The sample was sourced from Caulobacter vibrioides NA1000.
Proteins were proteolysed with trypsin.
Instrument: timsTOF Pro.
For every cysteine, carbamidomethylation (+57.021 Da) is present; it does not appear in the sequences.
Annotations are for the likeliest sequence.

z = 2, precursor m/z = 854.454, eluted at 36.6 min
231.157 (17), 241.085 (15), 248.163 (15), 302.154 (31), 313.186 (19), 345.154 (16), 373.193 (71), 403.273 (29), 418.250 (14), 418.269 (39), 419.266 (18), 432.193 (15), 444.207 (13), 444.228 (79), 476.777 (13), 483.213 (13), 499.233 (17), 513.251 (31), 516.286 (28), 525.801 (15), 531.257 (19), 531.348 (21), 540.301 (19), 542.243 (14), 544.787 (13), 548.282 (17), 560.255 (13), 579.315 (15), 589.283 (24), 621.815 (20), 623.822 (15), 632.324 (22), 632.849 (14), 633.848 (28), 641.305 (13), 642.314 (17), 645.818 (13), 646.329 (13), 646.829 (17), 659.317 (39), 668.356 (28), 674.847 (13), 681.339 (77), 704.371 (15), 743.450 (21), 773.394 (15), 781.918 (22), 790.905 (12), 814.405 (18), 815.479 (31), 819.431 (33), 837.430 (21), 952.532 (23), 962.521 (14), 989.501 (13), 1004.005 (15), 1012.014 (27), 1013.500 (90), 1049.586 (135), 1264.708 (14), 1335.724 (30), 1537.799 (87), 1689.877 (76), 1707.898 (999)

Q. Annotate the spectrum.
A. y2 (248.163), b3 (302.154), b4 (373.193), y4 (418.269), b5 (444.228), y8^2 (476.777), b6-18 (513.251), y9-18^2 (516.286), b6 (531.257), y5 (531.348), b11^2 (589.283), y11^2 (632.849), b7-18 (641.305), b12^2 (645.818), b7 (659.317), y12^2 (668.356), b13^2 (681.339), y7 (815.479), y8 (952.532), y9 (1049.586), y12 (1335.724), y14 (1537.799), prec (1707.898)

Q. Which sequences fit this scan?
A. AVMAASQPHHFLAVTK (prob. 0.99)

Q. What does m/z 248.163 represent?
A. Assignment for m/z 248.163: y2, i.e. the last 2 residues (TK), charge 1+.